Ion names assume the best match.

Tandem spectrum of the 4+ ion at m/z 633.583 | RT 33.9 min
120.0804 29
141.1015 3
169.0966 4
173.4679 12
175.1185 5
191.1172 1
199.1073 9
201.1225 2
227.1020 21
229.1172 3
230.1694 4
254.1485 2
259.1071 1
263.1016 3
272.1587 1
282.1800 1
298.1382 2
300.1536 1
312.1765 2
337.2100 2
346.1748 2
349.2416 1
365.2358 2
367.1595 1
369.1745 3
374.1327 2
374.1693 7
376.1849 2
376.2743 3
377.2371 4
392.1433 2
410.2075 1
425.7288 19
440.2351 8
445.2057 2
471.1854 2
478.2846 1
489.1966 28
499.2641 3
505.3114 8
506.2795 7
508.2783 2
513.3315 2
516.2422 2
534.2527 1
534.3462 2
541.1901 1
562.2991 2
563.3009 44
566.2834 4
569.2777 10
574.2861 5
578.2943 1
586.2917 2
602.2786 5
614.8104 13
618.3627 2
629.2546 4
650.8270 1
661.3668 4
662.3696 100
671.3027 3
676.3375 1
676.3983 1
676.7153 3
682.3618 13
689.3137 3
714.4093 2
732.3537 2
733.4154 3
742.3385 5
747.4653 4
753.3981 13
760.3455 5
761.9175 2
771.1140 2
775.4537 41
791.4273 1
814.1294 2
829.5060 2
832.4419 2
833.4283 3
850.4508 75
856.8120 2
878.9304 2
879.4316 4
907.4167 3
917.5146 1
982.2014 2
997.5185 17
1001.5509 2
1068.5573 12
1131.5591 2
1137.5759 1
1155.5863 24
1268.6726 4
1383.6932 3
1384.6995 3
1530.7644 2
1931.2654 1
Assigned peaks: y1 +R = 175.1185, y2 +H = 312.1765, y3 +Q = 440.2351, y4 +E = 569.2777, y5 +L = 682.3618, y6 +A = 753.3981, y7 +P = 850.4508, y7^2 = 425.7288, y8 +F = 997.5185, y8^2 = 499.2641, y9 +A = 1068.5573, y10 +S = 1155.5863, y10^2 = 578.2943, y11 +I = 1268.6726, y12 +D = 1383.6932, y13 +F = 1530.7644, y15^2 +PE = 878.9304, y15^3 = 586.2917, b1 +(+229.16)-F = 377.2371, b2 +E = 506.2795, b3 +G = 563.3009, b4 +V = 662.3696, b5 +I = 775.4537, b7 +PE = 1001.5509, y7-H2O = 832.4419, y7-NH3 = 833.4283, y10-H2O = 1137.5759, a1 = 349.2416, a2 = 478.2846, int PA-CO = 141.1015, int PA = 169.0966, int PE-CO = 199.1073, int IS = 201.1225, int PE = 227.1020, int DI = 229.1172, int ISA-H2O = 254.1485, int FD = 263.1016, int ISA = 272.1587, int PAL = 282.1800, int EFD-H2O = 374.1327, int PEF = 374.1693, int FDI = 376.1849, int EFD = 392.1433, int PEFD = 489.1966, int PEFDI = 602.2786, int PALEQH = 676.3375, int PEFDIS = 689.3137, Imm-F = 120.0804, cleaved tag = 230.1694, y12 M+1 = 1384.6995
Proposed peptide: (+229.16)-FEGVIPEFDISAFPALEQHR, probability 0.99
Observed mass: 2530.303 Da | Order not shown by the fragments: P6-E7

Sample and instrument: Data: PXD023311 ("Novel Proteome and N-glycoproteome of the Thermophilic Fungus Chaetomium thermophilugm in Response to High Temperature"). Sample organism: Thermochaetoides thermophila. Recorded for this sample: strain: CGMCC 3.17990; material: mycelium; medium: CCM medium; time: 3 days growth; temperature: 30, 50 and 55 °C mixed in one TMT set; fraction: 6. The sample was digested using trypsin. MS instrument: Q Exactive Plus | fragmentation: HCD.